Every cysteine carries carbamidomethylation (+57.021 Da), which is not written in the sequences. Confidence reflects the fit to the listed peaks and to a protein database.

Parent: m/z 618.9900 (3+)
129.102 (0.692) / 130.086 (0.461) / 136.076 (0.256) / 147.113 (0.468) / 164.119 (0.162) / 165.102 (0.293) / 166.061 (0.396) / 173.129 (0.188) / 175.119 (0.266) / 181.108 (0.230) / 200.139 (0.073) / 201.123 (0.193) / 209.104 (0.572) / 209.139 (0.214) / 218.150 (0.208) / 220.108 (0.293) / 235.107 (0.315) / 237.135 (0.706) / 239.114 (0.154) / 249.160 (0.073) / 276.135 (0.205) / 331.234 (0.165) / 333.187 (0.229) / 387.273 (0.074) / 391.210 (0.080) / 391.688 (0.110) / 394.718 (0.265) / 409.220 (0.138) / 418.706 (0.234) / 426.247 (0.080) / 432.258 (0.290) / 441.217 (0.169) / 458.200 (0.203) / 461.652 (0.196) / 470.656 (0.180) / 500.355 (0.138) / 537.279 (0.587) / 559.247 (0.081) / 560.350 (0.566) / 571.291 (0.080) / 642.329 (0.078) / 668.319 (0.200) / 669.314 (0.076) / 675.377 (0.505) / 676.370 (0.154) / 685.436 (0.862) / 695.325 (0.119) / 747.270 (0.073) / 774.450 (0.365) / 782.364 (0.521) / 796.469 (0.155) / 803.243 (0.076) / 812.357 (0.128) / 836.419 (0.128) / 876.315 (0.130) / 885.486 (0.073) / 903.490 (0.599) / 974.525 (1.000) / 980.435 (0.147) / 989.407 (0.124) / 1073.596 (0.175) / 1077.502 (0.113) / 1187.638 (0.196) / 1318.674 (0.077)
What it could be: {"HASIQMNVAEVDKVTGR": "99%"}
Chemical formula: C77H131N25O26S | Theoretical neutral mass: 1853.9418 Da | Mass error: +3.4 ppm | Cleavages seen: 13 of 16 | Source protein: Small ribosomal subunit protein eS21 (RPS21, P63220) | Location: 29-45 | Protein's organism: Homo sapiens | Measured neutral mass: 1853.948 Da
Peaks accounted for: [(175.12, "y1"), (333.19, "y3"), (432.26, "y4"), (560.35, "y5"), (675.38, "y6"), (774.45, "y7"), (903.49, "y8"), (974.53, "y9"), (1073.60, "y10"), (1187.64, "y11"), (1318.67, "y12"), (209.10, "b2"), (409.22, "b4"), (537.28, "b5"), (668.32, "b6"), (782.36, "b7"), (391.69, "b7++"), (441.22, "b8++"), (885.49, "y8-H2O"), (391.21, "b4-H2O"), (181.11, "a2"), (173.13, "internal-SI-CO"), (201.12, "internal-SI")]

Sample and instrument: Species: Homo sapiens. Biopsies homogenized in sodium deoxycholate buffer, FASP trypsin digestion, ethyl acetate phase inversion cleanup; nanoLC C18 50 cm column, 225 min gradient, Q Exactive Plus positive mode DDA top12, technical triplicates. Sample details: material: colon mucosa biopsy (sigmoid); clinical group: healthy control; method: nanoLC C18, Q Exactive Plus, positive DDA, label-free. Fragmentation = HCD.